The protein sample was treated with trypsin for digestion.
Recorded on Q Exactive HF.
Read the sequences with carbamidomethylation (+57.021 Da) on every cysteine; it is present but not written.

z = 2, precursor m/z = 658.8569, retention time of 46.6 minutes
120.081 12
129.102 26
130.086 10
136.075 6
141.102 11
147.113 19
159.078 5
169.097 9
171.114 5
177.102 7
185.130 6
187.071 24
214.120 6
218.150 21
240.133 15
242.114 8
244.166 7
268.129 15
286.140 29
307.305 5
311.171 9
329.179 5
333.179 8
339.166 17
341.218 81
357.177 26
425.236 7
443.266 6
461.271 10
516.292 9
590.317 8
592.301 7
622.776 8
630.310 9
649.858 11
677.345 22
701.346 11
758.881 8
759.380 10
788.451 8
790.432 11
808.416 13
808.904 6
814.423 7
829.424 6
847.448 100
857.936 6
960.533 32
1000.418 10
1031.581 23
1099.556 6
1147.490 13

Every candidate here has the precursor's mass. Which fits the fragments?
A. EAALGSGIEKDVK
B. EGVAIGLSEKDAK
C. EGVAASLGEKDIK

It's B: EGVAIGLSEKDAK. Count the b and y ions that match: 2 for A, 15 for B and 7 for C.

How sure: 99%
Interpreted peaks: y1 +K (147.113) | y2 +A (218.150) | y3 +D (333.179) | y4 +K (461.271) | y5 +E (590.317) | y6 +S (677.345) | y7 +L (790.432) | y8 +G (847.448) | y9 +I (960.533) | y10 +A (1031.581) | y10^2 (516.292) | b2 +EG (187.071) | b3 +V (286.140) | b4 +A (357.177) | b11 (1099.556) | y1-H2O (129.102) | y1-NH3 (130.086) | y4-H2O (443.266) | b3-H2O (268.129) | b4-H2O (339.166) | a2 (159.078) | precursor-H2O^2 (649.858) | internal VA (171.114) | internal AI (185.130) | internal GVAI (341.218)